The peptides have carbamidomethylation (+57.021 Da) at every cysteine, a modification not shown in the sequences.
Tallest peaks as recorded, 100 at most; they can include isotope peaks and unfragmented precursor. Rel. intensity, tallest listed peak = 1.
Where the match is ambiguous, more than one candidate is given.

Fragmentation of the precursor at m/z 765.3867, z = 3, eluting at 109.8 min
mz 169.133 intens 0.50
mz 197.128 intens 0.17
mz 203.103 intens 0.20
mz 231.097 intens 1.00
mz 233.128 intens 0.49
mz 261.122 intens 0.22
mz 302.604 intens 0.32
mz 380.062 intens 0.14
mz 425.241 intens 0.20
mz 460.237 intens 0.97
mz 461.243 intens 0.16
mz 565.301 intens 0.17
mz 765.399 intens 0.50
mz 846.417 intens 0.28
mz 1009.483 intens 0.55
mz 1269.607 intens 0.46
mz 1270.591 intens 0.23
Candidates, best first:
  TEVPVLDGTLPYYSDLAPSEK (90%)
Modifications: none | Calculated monoisotopic mass: 2293.1366 Da | Error: +0.7 ppm | Intensity explained: 79% | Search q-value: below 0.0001 | Order taken from the database: T1-E2, V3-L10, P11-Y12, S14-A17, P18-K21
Annotated peaks: internal-VP-CO 169.133, internal-VP 197.128, a2 203.103, b2 231.097, internal-PY-CO 233.128, internal-PY 261.122, internal-EVPV 425.241, y4 460.237, y4 M+1 461.243, y8 846.417, y9 1009.483, y11 1269.607

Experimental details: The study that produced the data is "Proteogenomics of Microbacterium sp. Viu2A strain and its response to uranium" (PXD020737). Source organism: Microbacterium sp. Digestion of the proteins employed trypsin. Mass spectrometer: Q Exactive HF.